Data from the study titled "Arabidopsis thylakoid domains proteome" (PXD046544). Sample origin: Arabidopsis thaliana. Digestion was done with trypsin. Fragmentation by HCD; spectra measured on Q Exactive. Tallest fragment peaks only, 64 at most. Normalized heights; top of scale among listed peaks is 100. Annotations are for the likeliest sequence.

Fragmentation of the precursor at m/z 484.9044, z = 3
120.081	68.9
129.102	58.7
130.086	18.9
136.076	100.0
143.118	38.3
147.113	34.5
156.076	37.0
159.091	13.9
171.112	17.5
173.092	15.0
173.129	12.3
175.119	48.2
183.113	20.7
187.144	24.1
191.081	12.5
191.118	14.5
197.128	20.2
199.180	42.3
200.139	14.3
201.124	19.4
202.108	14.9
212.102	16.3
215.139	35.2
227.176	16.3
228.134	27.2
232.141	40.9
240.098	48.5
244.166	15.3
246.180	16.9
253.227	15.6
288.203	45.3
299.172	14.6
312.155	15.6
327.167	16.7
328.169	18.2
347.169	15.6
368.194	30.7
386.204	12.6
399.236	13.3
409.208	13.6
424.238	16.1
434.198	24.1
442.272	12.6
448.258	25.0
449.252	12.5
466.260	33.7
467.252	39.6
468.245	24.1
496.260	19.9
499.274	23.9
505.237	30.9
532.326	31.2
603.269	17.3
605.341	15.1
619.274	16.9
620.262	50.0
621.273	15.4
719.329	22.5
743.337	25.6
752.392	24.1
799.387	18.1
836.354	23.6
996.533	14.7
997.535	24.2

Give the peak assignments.
y(1) +R = 175.119; y(2) +G = 232.141; y(3) +N[+0.9840] = 347.169; y(4) +S = 434.198; y(5) +A = 505.237; y(6) +D = 620.262; y(7) +V = 719.329; b(6)-H2O = 603.269; imm. Y = 136.076

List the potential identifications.
GGYEITIVDASN[+0.9840]GR
Reliability: confident, 99%
Other contenders: none in contention

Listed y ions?
y1, y2, y3, y4, y5, y6 and y7.

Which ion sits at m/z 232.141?
The ion y(2) gives the peak at m/z 232.141; it corresponds to the last 2 residues (GR), charge 1+.

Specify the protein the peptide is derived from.
Cytochrome f (petA, P56771), residues 223 to 236; the same sequence is also encoded elsewhere (other genes: 1).